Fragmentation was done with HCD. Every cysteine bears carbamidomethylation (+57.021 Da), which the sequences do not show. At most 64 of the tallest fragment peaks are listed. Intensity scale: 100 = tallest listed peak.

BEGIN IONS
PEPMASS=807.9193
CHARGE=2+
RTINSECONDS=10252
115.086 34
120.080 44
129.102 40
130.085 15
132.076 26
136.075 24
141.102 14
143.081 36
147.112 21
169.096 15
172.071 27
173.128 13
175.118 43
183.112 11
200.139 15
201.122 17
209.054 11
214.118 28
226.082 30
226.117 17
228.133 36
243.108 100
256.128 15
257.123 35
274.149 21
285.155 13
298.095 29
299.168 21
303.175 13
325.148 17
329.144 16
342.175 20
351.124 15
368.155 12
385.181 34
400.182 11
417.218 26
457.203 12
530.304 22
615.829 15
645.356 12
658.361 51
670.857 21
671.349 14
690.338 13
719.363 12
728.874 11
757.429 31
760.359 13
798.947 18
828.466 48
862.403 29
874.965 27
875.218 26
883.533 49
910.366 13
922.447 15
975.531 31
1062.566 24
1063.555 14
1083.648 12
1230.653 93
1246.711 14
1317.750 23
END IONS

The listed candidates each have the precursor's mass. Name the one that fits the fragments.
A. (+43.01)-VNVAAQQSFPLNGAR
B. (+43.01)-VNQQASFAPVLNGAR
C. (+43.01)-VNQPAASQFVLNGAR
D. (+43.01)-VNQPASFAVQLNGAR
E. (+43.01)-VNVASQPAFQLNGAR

Best fit: D
In terms of matched b and y ions, the counts are 6 for A, 9 for B, 10 for C, 14 for D and 7 for E.

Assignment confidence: 99%
Peak identities:
- 115.086: a1
- 120.080: imm F
- 143.081: b1
- 175.118: y1
- 243.108: int(NGA)
- 256.128: int(PAS)
- 257.123: b2
- 285.155: int(LNG)
- 299.168: int(AVQ)
- 303.175: y3
- 368.155: b3-17
- 385.181: b3
- 417.218: y4
- 530.304: y5
- 615.829: y12(2+)
- 658.361: y6
- 670.857: y13-18(2+)
- 671.349: y13-17(2+)
- 757.429: y7
- 828.466: y8
- 975.531: y9
- 1062.566: y10
- 1230.653: y12